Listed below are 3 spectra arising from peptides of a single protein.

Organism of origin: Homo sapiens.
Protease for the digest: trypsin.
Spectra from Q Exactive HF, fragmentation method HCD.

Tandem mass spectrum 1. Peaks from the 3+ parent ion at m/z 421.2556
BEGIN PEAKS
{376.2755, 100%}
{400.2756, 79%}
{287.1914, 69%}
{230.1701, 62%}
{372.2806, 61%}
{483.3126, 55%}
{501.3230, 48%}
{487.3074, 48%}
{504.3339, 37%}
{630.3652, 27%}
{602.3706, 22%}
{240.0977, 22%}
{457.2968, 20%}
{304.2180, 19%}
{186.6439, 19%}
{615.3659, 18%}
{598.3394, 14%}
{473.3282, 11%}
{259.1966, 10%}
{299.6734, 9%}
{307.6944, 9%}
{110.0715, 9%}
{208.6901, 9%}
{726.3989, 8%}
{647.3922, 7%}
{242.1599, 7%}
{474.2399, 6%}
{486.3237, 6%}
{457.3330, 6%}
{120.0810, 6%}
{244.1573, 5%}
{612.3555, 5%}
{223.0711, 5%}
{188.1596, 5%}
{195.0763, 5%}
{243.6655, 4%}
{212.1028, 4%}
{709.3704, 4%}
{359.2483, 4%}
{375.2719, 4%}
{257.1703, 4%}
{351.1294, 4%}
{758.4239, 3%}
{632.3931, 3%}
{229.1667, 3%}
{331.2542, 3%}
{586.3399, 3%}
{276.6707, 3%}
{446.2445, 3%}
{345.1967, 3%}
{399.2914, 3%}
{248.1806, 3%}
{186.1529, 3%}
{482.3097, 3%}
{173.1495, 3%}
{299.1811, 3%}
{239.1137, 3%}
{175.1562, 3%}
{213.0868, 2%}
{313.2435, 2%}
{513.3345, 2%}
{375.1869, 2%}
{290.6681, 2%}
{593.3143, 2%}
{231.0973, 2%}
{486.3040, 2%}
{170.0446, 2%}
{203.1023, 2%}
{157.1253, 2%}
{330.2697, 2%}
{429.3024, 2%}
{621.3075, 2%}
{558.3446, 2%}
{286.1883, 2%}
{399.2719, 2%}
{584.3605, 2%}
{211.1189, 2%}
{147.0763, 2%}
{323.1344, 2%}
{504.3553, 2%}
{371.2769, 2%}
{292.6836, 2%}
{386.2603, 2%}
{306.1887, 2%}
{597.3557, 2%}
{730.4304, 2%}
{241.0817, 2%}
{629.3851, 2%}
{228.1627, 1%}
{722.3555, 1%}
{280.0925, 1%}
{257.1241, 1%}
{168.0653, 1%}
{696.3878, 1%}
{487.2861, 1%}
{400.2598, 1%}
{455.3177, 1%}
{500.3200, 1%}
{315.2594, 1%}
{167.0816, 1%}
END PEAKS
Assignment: [TMT6plex]-GITEQQK[TMT6plex] (confidence 0.99)
Peak labels: 203.1023 = TE-CO internal; 213.0868 = TE-H2O internal; 230.1701 = tag ion; 231.0973 = TE internal; 244.1573 = y(2)-NH3++; 257.1241 = QQ internal; 259.1966 = a(1); 287.1914 = b(1); 359.2483 = y(1)-NH3; 372.2806 = a(2); 376.2755 = y(1); 400.2756 = b(2); 473.3282 = a(3); 483.3126 = b(3)-H2O; 486.3237 = y(2)-H2O; 487.3074 = y(2)-NH3; 501.3230 = b(3); 504.3339 = y(2); 602.3706 = a(4); 612.3555 = b(4)-H2O; 615.3659 = y(3)-NH3; 630.3652 = b(4); 632.3931 = y(3); 730.4304 = a(5); 758.4239 = b(5)

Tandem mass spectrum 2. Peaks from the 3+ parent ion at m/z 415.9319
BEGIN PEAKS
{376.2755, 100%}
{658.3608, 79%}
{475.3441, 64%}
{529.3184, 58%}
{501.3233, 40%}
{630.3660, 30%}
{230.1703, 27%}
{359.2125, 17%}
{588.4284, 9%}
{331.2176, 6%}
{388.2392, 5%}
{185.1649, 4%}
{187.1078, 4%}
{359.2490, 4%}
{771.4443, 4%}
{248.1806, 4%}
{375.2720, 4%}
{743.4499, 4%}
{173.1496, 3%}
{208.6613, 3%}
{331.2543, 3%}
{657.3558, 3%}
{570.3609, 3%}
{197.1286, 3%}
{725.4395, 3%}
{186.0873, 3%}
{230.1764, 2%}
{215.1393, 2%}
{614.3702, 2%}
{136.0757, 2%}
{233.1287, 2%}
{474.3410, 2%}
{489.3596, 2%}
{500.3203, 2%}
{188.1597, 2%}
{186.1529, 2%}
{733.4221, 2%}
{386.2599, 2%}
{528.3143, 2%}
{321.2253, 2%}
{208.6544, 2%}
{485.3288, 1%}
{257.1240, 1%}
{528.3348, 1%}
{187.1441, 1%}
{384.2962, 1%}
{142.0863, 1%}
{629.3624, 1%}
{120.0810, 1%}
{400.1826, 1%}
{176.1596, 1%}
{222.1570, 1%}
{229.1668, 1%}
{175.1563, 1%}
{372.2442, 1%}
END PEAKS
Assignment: [TMT6plex]-EGLEIVK[TMT6plex] (confidence 0.90)
Peak labels: 230.1703 = tag ion; 331.2176 = a(1); 359.2125 = b(1); 359.2490 = y(1)-NH3; 376.2755 = y(1); 388.2392 = a(2); 475.3441 = y(2); 501.3233 = a(3); 529.3184 = b(3); 588.4284 = y(3); 630.3660 = a(4); 658.3608 = b(4); 743.4499 = a(5); 771.4443 = b(5)

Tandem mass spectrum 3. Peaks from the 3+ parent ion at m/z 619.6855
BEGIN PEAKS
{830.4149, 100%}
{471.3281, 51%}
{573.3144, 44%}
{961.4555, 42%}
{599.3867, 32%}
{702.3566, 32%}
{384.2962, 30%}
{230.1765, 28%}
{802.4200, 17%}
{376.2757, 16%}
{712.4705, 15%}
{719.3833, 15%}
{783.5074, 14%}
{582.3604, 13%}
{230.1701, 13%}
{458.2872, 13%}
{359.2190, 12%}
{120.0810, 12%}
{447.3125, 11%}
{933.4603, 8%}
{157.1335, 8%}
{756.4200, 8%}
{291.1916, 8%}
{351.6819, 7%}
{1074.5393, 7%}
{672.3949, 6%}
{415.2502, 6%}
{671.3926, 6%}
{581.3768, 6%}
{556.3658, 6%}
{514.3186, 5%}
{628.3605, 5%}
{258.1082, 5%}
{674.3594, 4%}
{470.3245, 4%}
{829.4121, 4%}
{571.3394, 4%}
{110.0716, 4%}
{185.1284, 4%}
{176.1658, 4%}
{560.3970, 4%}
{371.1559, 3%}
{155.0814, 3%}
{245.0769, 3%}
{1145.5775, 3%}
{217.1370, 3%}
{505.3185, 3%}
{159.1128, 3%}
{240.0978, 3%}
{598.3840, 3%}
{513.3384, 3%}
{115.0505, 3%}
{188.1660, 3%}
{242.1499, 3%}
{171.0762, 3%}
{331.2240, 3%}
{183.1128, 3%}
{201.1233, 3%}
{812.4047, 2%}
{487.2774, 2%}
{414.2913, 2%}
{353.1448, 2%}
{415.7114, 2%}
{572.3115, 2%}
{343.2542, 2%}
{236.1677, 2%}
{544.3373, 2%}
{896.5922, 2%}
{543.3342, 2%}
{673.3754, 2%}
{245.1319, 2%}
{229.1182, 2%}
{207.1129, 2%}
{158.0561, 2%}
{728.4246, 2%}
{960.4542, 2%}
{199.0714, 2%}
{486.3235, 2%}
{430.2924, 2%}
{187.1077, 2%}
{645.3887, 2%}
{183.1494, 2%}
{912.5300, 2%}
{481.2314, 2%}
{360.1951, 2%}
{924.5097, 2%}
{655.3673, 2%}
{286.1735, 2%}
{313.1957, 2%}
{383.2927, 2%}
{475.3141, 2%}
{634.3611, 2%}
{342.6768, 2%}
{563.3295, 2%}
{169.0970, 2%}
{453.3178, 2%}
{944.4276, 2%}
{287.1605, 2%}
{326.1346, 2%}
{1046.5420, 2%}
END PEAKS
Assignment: [TMT6plex]-VDEEQMK[TMT6plex]YK[TMT6plex] (confidence 0.95)
Peak labels: 230.1701 = tag ion; 376.2757 = y(1); 514.3186 = y(4)++; 573.3144 = b(3); 634.3611 = y(6)-NH3++; 674.3594 = a(4); 702.3566 = b(4); 802.4200 = a(5); 812.4047 = b(5)-H2O; 830.4149 = b(5); 896.5922 = y(3); 933.4603 = a(6); 944.4276 = b(6)-NH3; 961.4555 = b(6)

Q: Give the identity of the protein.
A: X-ray repair cross-complementing protein 5 (XRCC5, P13010).

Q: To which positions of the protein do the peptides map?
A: GITEQQK (196-202), EGLEIVK (203-209), VDEEQMKYK (326-334).

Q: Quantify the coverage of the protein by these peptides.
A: 23/732 residues (3%).